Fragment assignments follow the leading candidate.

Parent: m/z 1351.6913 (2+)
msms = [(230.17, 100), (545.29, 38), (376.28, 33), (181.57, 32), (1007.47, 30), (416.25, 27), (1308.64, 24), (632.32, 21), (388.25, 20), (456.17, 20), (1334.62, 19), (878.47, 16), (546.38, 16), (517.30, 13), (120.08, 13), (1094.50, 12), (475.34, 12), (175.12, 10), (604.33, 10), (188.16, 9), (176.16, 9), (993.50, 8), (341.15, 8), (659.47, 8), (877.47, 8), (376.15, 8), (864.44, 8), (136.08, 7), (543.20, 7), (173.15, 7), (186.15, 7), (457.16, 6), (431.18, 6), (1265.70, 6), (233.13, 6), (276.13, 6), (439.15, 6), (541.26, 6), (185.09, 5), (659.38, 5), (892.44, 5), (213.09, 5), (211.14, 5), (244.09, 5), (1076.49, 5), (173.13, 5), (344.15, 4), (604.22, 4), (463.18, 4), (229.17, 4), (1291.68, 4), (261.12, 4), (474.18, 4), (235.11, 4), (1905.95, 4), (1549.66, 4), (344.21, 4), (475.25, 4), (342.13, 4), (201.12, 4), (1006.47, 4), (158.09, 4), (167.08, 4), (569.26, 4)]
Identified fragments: 376.28 y1 +K(tmt), 475.34 y2 +V, 546.38 y3 +A, 659.47 y4 +I, 416.25 b1 +(tmt)-W, 545.29 b2 +E, 632.32 b3 +S, 892.44 b5 +PY, 1007.47 b6 +D, 1094.50 b7 +S, 1549.66 b11, 1076.49 b7-H2O, 388.25 a1, 517.30 a2, 604.33 a3, 864.44 a5, 341.15 internal-PDQ, 376.15 internal-PYD, 456.17 internal-PDQD, 463.18 internal-SPYD, 569.26 internal-PDQDL, 120.08 immonium F, 136.08 immonium Y, 230.17 intact tag
First choice: (tmt)-WESPYDSPDQDLFYAIAVK(tmt)
Reliability: firm, 99%
PTMs: a TMT 6/10/11-plex tag on the N-terminus and a TMT 6/10/11-plex tag on K19
Molecular formula: C121[13C]8H186N24[15N]2O37
Theoretical neutral mass: 2701.3681 Da
Error: -0.0 ppm
Measured neutral mass: 2701.368 Da

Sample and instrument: Derived from Mus musculus. Recorded for this sample: strain: C57BL/6J background; material: hippocampus; time: postnatal day 20; extract: total proteome (phospho-enrichment flow-through), high-pH reversed-phase fraction; tmt mix: 5 control and 5 Ndr1/2 double knockout hippocampi; fraction: high-pH fraction 4. Proteins were cut into peptides with trypsin. Instrument: Orbitrap Eclipse, HCD.